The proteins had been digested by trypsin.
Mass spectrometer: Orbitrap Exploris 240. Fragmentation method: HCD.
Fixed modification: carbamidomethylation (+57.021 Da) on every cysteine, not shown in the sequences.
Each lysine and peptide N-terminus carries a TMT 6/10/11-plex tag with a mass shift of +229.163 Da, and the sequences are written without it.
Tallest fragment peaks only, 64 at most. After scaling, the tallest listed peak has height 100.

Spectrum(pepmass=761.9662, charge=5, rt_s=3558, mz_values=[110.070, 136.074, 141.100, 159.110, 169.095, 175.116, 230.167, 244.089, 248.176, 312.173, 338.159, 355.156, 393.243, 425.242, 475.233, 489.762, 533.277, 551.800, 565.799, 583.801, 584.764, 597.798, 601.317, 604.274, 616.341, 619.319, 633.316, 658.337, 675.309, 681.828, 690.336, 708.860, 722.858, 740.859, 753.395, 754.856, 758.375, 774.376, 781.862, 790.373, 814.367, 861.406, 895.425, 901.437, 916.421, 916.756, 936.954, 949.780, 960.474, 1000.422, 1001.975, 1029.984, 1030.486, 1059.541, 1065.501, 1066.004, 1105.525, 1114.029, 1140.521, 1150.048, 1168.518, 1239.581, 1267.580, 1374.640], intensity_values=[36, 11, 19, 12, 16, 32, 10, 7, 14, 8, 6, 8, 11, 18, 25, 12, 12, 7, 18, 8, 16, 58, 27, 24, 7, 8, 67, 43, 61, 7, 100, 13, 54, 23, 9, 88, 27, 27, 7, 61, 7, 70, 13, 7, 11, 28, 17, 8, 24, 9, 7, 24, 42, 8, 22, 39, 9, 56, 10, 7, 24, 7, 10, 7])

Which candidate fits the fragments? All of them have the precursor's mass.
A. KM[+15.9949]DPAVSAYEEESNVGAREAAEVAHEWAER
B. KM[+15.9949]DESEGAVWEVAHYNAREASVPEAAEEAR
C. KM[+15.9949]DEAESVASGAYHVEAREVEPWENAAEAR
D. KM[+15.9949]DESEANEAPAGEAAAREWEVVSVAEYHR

It is D, KM[+15.9949]DESEANEAPAGEAAAREWEVVSVAEYHR.

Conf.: 0.99
Ion assignments:
mz,ion
110.070,imm. H
136.074,imm. Y
141.100,internal-AP-CO
169.095,internal-AP
175.116,y1
230.167,tag ion
244.089,internal-NE
312.173,y2
338.159,y5²⁺
355.156,internal-PAGE
425.242,b3²⁺
475.233,y3
489.762,b4²⁺
533.277,b5²⁺
597.798,b6²⁺
604.274,y4
633.316,b7²⁺
675.309,y5
681.828,b8-NH3²⁺
690.336,b8²⁺
754.856,b9²⁺
774.376,y6
781.862,b10-NH3²⁺
790.373,b10²⁺
861.406,y7
901.437,y15²⁺
916.421,b21³⁺
916.756,b21³⁺ iso1
936.954,y16²⁺
960.474,y8
1029.984,y18²⁺
1030.486,y18²⁺ iso1
1059.541,y9
1065.501,y19²⁺
1066.004,y19²⁺ iso1
1105.525,y20-NH3²⁺
1114.029,y20²⁺